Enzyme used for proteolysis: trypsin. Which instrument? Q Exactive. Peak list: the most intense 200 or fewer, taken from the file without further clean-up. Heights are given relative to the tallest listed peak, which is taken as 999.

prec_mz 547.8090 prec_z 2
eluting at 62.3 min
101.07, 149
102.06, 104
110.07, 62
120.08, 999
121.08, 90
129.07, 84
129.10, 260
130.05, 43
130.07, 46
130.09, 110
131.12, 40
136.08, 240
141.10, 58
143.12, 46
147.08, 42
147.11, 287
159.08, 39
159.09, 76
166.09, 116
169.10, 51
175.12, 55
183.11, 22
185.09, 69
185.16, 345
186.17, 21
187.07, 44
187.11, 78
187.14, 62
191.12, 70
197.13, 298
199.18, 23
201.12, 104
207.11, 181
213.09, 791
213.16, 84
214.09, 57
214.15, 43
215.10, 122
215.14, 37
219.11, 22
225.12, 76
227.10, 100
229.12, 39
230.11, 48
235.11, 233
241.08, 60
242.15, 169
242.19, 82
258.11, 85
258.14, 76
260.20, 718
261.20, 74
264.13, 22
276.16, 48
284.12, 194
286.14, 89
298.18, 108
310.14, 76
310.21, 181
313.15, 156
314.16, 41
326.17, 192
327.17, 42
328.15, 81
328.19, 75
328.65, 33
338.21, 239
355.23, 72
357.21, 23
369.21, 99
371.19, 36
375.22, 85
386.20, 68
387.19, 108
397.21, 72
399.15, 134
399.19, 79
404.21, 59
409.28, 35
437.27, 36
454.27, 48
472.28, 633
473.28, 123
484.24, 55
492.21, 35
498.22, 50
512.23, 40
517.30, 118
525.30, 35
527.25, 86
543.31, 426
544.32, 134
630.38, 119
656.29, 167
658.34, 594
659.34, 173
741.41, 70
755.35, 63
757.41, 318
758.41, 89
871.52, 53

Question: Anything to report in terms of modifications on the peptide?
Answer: Yes, namely cyclisation to pyroglutamate on the N-terminus.

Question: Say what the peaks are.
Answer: y(1) (147.11); y(2) (260.20); y(3) (375.22); y(4) (472.28); y(5) (543.31); y(6) (658.34); y(7) (757.41); b(2) (225.12); b(3) (338.21); b(4) (437.27); y(1)-H2O (129.10); y(1)-NH3 (130.09); y(2)-H2O (242.19); y(3)-H2O (357.21); y(4)-H2O (454.27); y(5)-H2O (525.30); b(2)-H2O (207.11); a(2) (197.13); a(3) (310.21); a(4) (409.28); internal-DAP (284.12); internal-VDA (286.14); internal-PDI (326.17); internal-IVD (328.19); internal-APDI (397.21); internal-DAPD (399.15); Q immonium (101.07); y(2) 13C (261.20); internal-PDI 13C (327.17); y(4) 13C (473.28); y(5) 13C (544.32); y(6) 13C (659.34); y(7) 13C (758.41)

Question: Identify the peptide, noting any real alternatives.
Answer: (pyro)-QIIVDAPDIK
P(correct): 99%